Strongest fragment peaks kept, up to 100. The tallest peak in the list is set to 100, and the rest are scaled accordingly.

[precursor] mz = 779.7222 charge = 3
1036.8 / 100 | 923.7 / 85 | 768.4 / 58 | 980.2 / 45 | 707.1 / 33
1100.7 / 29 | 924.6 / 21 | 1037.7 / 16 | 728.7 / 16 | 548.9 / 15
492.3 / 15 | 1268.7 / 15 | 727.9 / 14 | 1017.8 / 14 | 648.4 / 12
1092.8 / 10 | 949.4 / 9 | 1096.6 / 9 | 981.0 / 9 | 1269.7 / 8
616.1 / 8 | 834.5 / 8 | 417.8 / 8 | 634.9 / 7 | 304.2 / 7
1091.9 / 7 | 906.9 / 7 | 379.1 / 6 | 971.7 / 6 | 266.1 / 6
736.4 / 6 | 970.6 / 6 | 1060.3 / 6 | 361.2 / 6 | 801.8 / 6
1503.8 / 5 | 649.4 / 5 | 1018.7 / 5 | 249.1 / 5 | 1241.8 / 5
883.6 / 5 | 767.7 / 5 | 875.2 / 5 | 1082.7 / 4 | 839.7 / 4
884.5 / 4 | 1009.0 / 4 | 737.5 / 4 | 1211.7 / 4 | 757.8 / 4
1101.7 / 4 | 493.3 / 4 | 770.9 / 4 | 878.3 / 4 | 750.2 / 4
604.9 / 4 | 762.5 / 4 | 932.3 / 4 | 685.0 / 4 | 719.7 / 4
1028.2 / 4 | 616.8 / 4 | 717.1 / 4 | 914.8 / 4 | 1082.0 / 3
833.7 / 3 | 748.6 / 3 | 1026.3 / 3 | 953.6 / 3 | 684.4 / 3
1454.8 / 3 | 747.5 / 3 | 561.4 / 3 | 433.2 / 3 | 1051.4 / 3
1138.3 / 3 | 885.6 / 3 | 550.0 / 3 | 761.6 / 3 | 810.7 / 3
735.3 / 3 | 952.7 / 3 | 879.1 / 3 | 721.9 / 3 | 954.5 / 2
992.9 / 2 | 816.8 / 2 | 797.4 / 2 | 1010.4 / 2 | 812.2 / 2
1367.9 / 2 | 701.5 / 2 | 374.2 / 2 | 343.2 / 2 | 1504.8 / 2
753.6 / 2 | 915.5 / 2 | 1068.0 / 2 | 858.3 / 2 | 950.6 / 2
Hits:
1. HQIIPFFSVGDFDSVSKEER (prob. 99%)
Error: +0.5 ppm; Bond coverage: 18 of 19; Protein match: Thiamine diphosphokinase (NWMN_1133, A0A0H3K8C8); Neutral mass: 2336.145 Da; Order not shown by the fragments: P5-F6
Explained peaks: 249.1 = b2-NH3; 266.1 = b2; 304.2 = y2; 433.2 = y3; 492.3 = b4; 493.3 = b4 13C; 548.9 = y9^2+; 561.4 = y4; 616.1 = y16^3+; 634.9 = y11^2+; 648.4 = y5; 649.4 = y5 13C; 684.4 = y12^2+; 727.9 = y13^2+; 736.4 = b6; 747.5 = y6; 834.5 = y7; 883.6 = b7; 923.7 = y16^2+; 949.4 = y8; 950.6 = y8 13C; 970.6 = b8; 980.2 = y17^2+; 1017.8 = b18^2+; 1036.8 = y18^2+; 1082.0 = b19^2+; 1096.6 = y9; 1100.7 = y19^2+; 1211.7 = y10; 1241.8 = b11; 1268.7 = y11; 1269.7 = y11 13C; 1454.8 = y13; 1503.8 = b13; 1504.8 = b13 13C

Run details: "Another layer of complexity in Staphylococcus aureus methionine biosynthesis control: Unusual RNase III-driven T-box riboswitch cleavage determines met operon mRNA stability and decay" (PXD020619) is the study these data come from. The sample material stems from Staphylococcus aureus subsp. aureus str. Newman. Experimental condition: strain: Newman; material: cells; medium: chemically defined medium without methionine; treatment: methionine addition after methionine deprivation; dose: 10 mM methionine; time: 240 min after methionine addition; method: Orbitrap Elite, label-free. Enzyme: trypsin. Spectra were acquired by CID fragmentation. Fragment m/z values are accurate only to about 0.5.